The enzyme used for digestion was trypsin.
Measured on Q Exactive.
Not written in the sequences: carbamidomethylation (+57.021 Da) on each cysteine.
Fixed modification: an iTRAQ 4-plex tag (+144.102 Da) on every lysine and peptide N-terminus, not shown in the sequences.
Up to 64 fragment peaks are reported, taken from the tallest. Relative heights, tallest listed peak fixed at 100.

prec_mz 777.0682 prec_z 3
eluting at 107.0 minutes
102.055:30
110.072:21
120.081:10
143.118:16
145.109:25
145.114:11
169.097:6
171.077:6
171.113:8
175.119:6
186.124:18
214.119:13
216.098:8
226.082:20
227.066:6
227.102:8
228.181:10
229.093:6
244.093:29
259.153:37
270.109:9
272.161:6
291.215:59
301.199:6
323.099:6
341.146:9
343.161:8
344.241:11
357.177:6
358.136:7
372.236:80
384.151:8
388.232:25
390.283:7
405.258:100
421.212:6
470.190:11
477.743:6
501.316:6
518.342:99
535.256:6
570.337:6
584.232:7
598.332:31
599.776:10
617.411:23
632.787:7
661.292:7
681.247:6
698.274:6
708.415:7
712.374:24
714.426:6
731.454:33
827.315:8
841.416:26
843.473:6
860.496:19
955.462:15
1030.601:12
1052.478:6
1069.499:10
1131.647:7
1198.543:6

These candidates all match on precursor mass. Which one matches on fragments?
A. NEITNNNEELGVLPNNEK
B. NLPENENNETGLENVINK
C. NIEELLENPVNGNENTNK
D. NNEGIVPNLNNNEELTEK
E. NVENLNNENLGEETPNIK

NLPENENNETGLENVINK, listed as B. Matched b and y fragment ions: 2 for A, 16 for B, 4 for C, 2 for D and 3 for E.

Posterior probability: 99%
Labelled peaks: 102.055 is immonium E | 143.118 is internal GL-CO | 145.109 is whole tag | 171.113 is internal GL | 186.124 is internal NV-CO | 214.119 is internal NV | 216.098 is internal EN-CO | 226.082 is internal EN-H2O | 227.102 is internal PE | 229.093 is internal NN | 244.093 is internal EN | 259.153 is b1 | 272.161 is internal TGL | 291.215 is y1 | 341.146 is internal PEN | 343.161 is internal ENV | 344.241 is a2 | 357.177 is internal LEN | 358.136 is internal NEN | 372.236 is b2 | 388.232 is y2-NH3 | 405.258 is y2 | 470.190 is internal PENE | 501.316 is y3-NH3 | 518.342 is y3 | 570.337 is a4 | 584.232 is internal PENEN | 598.332 is b4 | 617.411 is y4 | 698.274 is internal PENENN | 712.374 is b5 | 714.426 is y5-NH3 | 731.454 is y5 | 841.416 is b6 | 843.473 is y6-NH3 | 860.496 is y6 | 955.462 is b7 | 1030.601 is y8 | 1052.478 is b8-NH3 | 1069.499 is b8 | 1131.647 is y9 | 1198.543 is b9